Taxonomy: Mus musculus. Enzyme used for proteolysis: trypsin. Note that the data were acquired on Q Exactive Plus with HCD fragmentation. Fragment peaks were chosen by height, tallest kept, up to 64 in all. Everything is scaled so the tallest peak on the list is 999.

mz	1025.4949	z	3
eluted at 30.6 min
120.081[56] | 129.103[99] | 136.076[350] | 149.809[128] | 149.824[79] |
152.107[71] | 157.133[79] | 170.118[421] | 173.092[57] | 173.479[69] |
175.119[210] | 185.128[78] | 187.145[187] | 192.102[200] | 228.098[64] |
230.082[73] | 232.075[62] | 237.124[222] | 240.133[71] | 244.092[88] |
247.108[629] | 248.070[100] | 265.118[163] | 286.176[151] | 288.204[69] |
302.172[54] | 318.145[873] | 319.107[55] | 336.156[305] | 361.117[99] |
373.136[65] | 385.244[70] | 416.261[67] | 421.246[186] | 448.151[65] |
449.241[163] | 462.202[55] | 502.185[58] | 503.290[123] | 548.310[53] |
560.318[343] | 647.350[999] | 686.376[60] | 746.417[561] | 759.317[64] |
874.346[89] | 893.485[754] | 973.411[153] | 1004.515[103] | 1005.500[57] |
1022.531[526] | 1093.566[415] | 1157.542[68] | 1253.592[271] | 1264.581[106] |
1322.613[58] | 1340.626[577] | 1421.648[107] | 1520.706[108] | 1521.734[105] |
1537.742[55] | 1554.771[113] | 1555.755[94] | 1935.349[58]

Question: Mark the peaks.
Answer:
175.119 → y(1)
288.204 → y(2)
416.261 → y(3)
503.290 → y(4)
560.318 → y(5)
647.350 → y(6)
746.417 → y(7)
893.485 → y(8)
1022.531 → y(9)
1093.566 → y(10)
1253.592 → y(11)
1340.626 → y(12)
1554.771 → y(13)
265.118 → b(2)
336.156 → b(3)
449.241 → b(4)
548.310 → b(5)
1421.648 → b(12)
1520.706 → b(13)
1004.515 → y(9)-H2O
1005.500 → y(9)-NH3
1322.613 → y(12)-H2O
1537.742 → y(13)-NH3
247.108 → b(2)-H2O
318.145 → b(3)-H2O
237.124 → a(2)
421.246 → a(4)
157.133 → int AL-CO
173.092 → int TA
185.128 → int AL
232.075 → int C[+57.0215]A
244.092 → int DQ
248.070 → int SC[+57.0215]
286.176 → int TAL
302.172 → int K[+86.0368]S
319.107 → int SC[+57.0215]A
361.117 → int C[+57.0215]AE
373.136 → int DQE
385.244 → int TALV
448.151 → int SC[+57.0215]AE
462.202 → int K[+86.0368]SC[+57.0215]
120.081 → imm. F
136.076 → imm. Y

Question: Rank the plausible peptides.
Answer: YTALVDQEEKEDVK[+86.0368]SC[+57.0215]AEFVSGSQLR (confidence 90%)

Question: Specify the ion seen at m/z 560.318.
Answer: The peak at m/z 560.318 is y(5): the last 5 residues (GSQLR), charge 1+.